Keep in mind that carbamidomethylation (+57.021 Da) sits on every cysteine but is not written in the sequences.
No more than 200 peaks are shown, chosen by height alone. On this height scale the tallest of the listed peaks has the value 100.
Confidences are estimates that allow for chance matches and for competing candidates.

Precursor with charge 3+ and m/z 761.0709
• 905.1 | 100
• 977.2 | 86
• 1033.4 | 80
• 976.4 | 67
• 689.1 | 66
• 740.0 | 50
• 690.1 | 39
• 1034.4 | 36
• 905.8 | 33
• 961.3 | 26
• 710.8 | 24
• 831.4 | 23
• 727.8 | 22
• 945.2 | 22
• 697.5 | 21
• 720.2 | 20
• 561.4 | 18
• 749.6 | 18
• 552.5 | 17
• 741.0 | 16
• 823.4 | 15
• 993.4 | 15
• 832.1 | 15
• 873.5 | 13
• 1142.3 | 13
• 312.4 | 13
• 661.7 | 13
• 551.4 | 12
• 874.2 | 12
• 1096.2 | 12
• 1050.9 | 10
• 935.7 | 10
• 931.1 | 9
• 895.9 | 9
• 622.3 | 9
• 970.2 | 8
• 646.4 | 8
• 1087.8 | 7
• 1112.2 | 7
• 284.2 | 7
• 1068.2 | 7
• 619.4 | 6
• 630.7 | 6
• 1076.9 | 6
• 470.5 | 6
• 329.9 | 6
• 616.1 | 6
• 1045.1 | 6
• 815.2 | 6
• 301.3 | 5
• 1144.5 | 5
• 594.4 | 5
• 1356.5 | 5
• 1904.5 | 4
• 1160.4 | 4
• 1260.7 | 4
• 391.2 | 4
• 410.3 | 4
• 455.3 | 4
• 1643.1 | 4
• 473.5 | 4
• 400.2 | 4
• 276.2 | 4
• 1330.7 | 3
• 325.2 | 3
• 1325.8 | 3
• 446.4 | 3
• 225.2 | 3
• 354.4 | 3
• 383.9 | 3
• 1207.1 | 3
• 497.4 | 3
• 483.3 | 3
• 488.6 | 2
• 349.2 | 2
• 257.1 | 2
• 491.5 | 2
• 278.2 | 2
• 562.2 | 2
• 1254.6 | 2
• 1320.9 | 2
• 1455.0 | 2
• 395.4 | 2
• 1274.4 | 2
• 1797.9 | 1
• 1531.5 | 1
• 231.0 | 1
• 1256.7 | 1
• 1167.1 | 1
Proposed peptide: TDLE(+14.02)M(+15.99)QIEGLKEELAYLKK
P(correct): 90%
Chemical formula: C101H169N23O34S
Calculated mass: 2280.1923 Da
Share of listed intensity explained: 41%
Cleavages seen: 12 of 18
Source protein: Keratin, type I cytoskeletal 19 (KRT19, P08727)
Residues: 198-216
Taxon: Homo sapiens
Fragment matches: 551.4 y4, 276.2 y4^2, 622.3 y5, 993.4 y8, 497.4 y8^2, 561.4 y9^2, 646.4 y11^2, 710.8 y12^2, 831.4 y14^2, 905.1 y15^2, 976.4 y16^2, 1033.4 y17^2, 689.1 y17^3, 727.8 y18^3, 1160.4 b10, 1068.2 b18^2, 552.5 y9-H2O^2, 455.3 b4-H2O

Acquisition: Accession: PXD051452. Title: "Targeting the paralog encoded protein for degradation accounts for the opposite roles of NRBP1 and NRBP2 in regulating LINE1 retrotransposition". Sampled organism(s): Homo sapiens. Conditions of this sample: strain: MCF-7; material: cells; extract: immunoprecipitate, in-gel trypsin digest. For digestion, trypsin was used. Fragment tolerance: 0.5 m/z.